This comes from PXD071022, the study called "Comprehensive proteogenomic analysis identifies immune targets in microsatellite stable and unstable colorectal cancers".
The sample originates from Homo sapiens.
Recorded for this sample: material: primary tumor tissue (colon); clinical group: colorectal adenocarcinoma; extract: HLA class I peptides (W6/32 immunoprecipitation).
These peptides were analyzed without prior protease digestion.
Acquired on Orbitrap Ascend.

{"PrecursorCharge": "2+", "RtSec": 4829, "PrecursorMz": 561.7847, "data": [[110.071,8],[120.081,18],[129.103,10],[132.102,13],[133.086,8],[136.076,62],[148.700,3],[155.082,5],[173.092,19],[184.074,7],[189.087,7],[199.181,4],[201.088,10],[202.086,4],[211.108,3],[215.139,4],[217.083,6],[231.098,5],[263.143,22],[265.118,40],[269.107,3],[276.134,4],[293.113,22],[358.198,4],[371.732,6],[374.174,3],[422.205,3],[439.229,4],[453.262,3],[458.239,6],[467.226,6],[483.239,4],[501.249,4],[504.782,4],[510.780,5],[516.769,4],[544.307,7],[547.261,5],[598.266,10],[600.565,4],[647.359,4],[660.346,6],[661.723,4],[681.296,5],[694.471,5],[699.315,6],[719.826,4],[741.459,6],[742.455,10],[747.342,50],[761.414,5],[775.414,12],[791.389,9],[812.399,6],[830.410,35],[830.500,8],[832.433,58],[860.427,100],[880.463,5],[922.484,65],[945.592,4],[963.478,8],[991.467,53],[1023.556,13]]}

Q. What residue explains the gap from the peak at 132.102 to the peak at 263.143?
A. A difference of 131.041 is observed; it matches methionine (M), residue mass 131.040.

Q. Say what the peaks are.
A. y1 +L = 132.102; y2 +M = 263.143; y5 +RDI = 647.359; y6 +Q = 775.414; y7 +F = 922.484; b2 +AE = 201.088; b6 = 747.342; b6 2+ = 374.174; b7 +I = 860.427; b8 +M = 991.467; b7-NH3 2+ = 422.205; a2 = 173.092; a7 = 832.433; a8 = 963.478; int. FQ = 276.134; int. FQRD = 547.261; F immonium = 120.081

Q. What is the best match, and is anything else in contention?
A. AEFQRDIML (99%)

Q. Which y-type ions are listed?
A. y1, y2, y5, y6 and y7.

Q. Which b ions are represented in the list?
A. b2, b6, b7 and b8.